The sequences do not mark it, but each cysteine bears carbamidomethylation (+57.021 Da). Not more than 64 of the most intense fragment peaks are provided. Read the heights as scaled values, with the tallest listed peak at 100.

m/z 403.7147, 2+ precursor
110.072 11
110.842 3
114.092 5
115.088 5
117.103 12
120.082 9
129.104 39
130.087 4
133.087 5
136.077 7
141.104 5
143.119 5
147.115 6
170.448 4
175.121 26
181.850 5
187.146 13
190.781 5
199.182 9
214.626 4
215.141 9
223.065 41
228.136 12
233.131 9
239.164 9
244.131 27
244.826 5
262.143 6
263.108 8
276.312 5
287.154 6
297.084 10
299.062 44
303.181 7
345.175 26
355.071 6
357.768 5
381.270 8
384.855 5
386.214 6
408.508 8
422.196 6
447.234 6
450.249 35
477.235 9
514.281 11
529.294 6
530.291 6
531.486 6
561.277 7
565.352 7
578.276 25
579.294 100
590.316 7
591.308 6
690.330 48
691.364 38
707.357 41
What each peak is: 175.121 y1 +R, 303.181 y2 +Q, 450.249 y3 +F, 579.294 y4 +E, 707.357 y5 +Q, 228.136 b2 +VQ, 561.277 y4-18, 690.330 y5-17, 345.175 y5-18^2, 120.082 immonium F
Peptide call: VQEFQR
ID confidence: very strong
Competing matches: nothing close
Theoretical neutral mass: 805.4083 Da
Error: +8.2 ppm
Intensity explained: 39%
Bonds covered: 5 of 5
Protein: RalA-binding protein 1 (RALBP1, Q15311)
Precursor neutral mass: 805.415 Da

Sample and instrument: Taxon: Homo sapiens. The peptides result from digestion with trypsin. Fragmented by HCD.